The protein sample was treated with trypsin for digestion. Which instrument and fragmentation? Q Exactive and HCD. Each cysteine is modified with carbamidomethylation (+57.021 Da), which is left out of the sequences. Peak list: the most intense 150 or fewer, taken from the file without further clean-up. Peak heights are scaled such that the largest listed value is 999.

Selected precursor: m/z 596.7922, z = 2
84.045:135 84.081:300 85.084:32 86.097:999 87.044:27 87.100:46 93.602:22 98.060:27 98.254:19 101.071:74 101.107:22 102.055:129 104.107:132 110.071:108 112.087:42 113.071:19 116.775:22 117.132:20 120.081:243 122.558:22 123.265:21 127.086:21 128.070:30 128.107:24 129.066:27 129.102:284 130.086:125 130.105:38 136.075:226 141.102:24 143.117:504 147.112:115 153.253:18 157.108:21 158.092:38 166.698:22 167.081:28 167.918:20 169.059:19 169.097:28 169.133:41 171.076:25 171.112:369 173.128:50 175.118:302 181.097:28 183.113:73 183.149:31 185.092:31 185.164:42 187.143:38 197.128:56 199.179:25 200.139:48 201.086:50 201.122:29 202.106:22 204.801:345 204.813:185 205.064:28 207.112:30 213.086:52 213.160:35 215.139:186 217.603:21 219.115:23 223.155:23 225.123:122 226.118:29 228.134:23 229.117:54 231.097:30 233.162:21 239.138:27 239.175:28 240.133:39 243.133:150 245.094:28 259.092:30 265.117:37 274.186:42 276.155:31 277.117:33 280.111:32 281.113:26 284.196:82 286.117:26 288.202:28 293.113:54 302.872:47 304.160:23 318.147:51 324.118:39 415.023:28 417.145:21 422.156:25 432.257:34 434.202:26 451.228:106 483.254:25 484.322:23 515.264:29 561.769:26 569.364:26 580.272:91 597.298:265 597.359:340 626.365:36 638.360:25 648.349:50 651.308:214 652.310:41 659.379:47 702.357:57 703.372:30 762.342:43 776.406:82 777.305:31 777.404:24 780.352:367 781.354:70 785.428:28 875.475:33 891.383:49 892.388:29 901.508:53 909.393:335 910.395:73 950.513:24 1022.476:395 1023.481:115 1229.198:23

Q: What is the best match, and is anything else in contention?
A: AVLEEAEFQ(deam)R (secure)

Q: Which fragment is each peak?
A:
immonium E-H2O: 84.05
immonium L/I: 86.10
immonium L/I isotope: 87.10
immonium E: 102.06
immonium R-NH3: 112.09
immonium F: 120.08
a2+: 143.12
y1-H2O+: 157.11
y1-NH3+: 158.09
b2+: 171.11
y1+: 175.12
int. VL-CO: 185.16
int. EA: 201.09
int. VL: 213.16
int. LE-CO: 215.14
int. LE-H2O: 225.12
int. EE-CO: 231.10
int. LE: 243.13
int. EE: 259.09
int. EF: 277.12
b3+: 284.20
y2+: 304.16
y3-NH3+: 434.20
y3+: 451.23
y4+: 580.27
y5+: 651.31
y5+ isotope: 652.31
y6-H2O+: 762.34
y6+: 780.35
y6+ isotope: 781.35
y7-H2O+: 891.38
y7-H2O+ isotope: 892.39
y7+: 909.39
y7+ isotope: 910.40
y8+: 1022.48
y8+ isotope: 1023.48

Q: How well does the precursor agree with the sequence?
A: The theoretical value, m/z 596.7959, yields a relative error of -6.1 ppm.